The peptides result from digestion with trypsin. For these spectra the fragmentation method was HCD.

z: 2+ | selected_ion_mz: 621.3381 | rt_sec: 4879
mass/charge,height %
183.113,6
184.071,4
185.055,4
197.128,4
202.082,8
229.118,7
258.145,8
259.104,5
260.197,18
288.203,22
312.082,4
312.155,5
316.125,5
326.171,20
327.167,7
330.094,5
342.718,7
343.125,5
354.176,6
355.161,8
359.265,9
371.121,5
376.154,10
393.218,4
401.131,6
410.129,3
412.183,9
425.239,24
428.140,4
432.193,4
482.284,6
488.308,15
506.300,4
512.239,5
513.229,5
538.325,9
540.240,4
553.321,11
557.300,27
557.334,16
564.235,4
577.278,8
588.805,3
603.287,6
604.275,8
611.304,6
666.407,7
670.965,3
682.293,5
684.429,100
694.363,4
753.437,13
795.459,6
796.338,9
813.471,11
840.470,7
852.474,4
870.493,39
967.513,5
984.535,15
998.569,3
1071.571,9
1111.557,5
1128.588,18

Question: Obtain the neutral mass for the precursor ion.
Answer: 1240.662 Da, obtained as 2 × (m/z − 1.00728).

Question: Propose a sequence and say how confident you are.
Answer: LGSNGEPVEVIK
Probability correct: 99%

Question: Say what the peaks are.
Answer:
- 260.197: y(2) +IK
- 359.265: y(3) +V
- 488.308: y(4) +E
- 684.429: y(6) +PV
- 342.718: y(6)++
- 813.471: y(7) +E
- 870.493: y(8) +G
- 984.535: y(9) +N
- 1071.571: y(10) +S
- 1128.588: y(11) +G
- 258.145: b(3) +LGS
- 795.459: y(7)-H2O
- 852.474: y(8)-H2O
- 967.513: y(9)-NH3
- 1111.557: y(11)-NH3
- 354.176: b(4)-H2O
- 355.161: b(4)-NH3
- 412.183: b(5)-NH3
- 540.240: b(6)-H2O
- 184.071: int(SN-H2O)
- 197.128: int(PV)
- 202.082: int(SN)
- 229.118: int(VE)
- 259.104: int(GSN)
- 316.125: int(GSNG)
- 326.171: int(EPV)
- 425.239: int(PVEV)
- 538.325: int(PVEVI)

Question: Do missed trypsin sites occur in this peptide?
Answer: Zero missed sites.

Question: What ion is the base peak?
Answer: The signal at m/z 684.429 corresponds to y(6), namely the last 6 residues (PVEVIK), charge 1+.

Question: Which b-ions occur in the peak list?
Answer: b3.